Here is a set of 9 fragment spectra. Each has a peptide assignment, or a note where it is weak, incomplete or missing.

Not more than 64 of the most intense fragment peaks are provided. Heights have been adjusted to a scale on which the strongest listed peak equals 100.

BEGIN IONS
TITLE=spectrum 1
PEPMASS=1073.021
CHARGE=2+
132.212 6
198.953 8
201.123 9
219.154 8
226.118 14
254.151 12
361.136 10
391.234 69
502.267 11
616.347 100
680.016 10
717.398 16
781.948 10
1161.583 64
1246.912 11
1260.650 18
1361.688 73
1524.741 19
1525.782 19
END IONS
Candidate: LSASDFYTVTEDVTPQPFK [highly likely]
Explained peaks:
201.123  b2
226.118  int. PQ
254.151  b3-H2O
361.136  int. SASD
391.234  y3
502.267  y4-NH3
616.347  y5
717.398  y6
1161.583  y10
1260.650  y11
1361.688  y12
1524.741  y13

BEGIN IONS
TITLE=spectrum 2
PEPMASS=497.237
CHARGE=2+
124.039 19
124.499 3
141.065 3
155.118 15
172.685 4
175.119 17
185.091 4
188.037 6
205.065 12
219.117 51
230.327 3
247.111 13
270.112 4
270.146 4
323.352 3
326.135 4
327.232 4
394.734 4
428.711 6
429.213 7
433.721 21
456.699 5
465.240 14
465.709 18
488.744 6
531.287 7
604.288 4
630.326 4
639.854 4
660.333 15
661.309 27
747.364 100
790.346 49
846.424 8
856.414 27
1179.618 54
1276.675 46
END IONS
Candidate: M(+15.99)VSEENIR [almost certain]
Explained peaks:
175.119  y1
219.117  a2
247.111  b2
270.146  b3-CH4SO
465.240  prec-CH4SO^2+
531.287  y4
660.333  y5
747.364  y6
846.424  y7

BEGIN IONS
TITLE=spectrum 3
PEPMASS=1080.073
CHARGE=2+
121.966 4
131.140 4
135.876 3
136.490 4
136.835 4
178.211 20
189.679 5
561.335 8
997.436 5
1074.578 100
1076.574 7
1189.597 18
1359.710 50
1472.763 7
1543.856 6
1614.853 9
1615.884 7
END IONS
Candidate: MLGSGVAAIAVDPSLTDTAITR [highly likely]
Explained peaks:
561.335  y5
1074.578  y10
1189.597  y11
1359.710  y13
1543.856  y15
1614.853  y16

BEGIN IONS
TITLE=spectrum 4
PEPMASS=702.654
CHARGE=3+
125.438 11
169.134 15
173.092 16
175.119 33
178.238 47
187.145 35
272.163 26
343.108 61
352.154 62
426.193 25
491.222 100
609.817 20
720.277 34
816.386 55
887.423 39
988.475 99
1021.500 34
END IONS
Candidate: EAC(+57.02)MEVVDAITALPDSNDR [highly likely]
Explained peaks:
173.092  a2
175.119  y1
343.108  b3-H2O
352.154  y6^2+
491.222  y4
720.277  b6
816.386  y7
887.423  y8
988.475  y9

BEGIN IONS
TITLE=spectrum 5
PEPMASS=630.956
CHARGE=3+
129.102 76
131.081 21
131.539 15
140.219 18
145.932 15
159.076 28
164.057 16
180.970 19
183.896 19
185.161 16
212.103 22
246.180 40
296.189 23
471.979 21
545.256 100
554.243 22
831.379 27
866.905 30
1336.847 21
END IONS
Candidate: ASAEESKAEGEEKPEDGK [about even]
Explained peaks:
129.102  y1-H2O
131.081  a2
159.076  b2
212.103  b3-H2O
545.256  y5
831.379  y15^2+
866.905  y16^2+

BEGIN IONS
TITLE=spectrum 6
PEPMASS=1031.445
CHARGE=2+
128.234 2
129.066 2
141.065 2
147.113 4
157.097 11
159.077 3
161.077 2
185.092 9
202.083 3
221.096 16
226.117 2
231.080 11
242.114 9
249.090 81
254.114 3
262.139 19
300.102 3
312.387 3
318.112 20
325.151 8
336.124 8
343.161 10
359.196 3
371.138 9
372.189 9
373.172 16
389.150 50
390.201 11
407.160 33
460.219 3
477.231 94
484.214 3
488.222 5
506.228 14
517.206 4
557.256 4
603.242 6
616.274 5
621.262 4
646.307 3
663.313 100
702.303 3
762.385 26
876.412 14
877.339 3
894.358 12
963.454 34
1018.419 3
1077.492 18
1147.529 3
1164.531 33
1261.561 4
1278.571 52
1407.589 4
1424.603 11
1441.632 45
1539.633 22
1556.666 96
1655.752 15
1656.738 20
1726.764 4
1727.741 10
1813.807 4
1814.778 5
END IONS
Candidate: M(+15.99)TSAVDYNSNSNVWSQDK [almost certain]
Explained peaks:
141.065  int. SA-H2O
147.113  y1
159.077  int. SA
185.092  b2-CH4SO
202.083  int. NS
221.096  a2
231.080  b2-H2O
249.090  b2
262.139  y2
318.112  b3-H2O
336.124  b3
343.161  b4-CH4SO
372.189  y3-H2O
373.172  y3-NH3
389.150  b4-H2O
390.201  y3
407.160  b4
477.231  y4
488.222  b5-H2O
506.228  b5
517.206  int. WSQD
557.256  b6-CH4SO
603.242  b6-H2O
621.262  b6
663.313  y5
762.385  y6
876.412  y7
963.454  y8
1077.492  y9
1164.531  y10
1261.561  y11-NH3
1278.571  y11
1424.603  y12-NH3
1441.632  y12
1539.633  y13-NH3
1556.666  y13
1655.752  y14
1726.764  y15
1813.807  y16

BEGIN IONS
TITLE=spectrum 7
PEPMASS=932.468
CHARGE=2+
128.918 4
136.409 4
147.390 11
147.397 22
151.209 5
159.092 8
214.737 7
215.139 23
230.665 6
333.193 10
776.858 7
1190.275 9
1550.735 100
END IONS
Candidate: TLVPPTNSVQFMSEWK [about even]
Explained peaks:
159.092  imm(W)
215.139  b2
333.193  y2
1550.735  y13

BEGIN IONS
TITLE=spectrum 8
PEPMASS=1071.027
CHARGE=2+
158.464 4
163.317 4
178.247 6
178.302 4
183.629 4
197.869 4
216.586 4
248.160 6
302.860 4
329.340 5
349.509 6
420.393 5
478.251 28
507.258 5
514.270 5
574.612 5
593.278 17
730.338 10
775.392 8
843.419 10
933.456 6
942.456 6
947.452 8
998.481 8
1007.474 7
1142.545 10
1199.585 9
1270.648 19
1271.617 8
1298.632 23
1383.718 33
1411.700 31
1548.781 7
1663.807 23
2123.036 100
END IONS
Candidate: ERVEVSNQAEGVLHDTETK [almost certain]
Explained peaks:
248.160  y2
478.251  y4
507.258  b9^2+
514.270  b4
593.278  y5
730.338  y6
843.419  y7
942.456  b8
947.452  b17^2+
1142.545  b10
1270.648  a12
1298.632  b12
1383.718  a13
1411.700  b13
1548.781  b14
1663.807  b15

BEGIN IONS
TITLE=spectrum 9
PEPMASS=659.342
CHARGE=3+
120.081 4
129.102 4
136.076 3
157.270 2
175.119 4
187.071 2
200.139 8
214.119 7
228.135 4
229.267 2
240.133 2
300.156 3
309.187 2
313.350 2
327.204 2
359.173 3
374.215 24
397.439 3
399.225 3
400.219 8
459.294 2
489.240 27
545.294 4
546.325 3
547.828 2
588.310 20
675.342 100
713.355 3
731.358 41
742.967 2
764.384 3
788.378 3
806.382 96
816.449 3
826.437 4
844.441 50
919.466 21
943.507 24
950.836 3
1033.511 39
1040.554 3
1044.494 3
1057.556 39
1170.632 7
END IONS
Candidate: KESTVGEIVNLMSVDAQR [almost certain]
Explained peaks:
175.119  y1
187.071  int. GE
200.139  int. NL-CO
214.119  int. VN
228.135  int. NL
240.133  b2-H2O
300.156  int. GEI
327.204  int. IVN
359.173  int. NLM
374.215  y3
399.225  int. VGEI
489.240  y4
545.294  b5
588.310  y5
675.342  y6
731.358  b7
788.378  y7-H2O
806.382  y7
816.449  a8
826.437  b8-H2O
844.441  b8
919.466  y8
943.507  b9
1033.511  y9
1057.556  b10
1170.632  b11

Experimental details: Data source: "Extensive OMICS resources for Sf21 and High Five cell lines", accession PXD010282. Organisms in this study: Spodoptera frugiperda and Trichoplusia ni. Digestion protease: trypsin. Fragments with a clear isotope pattern were recalculated as singly charged ions.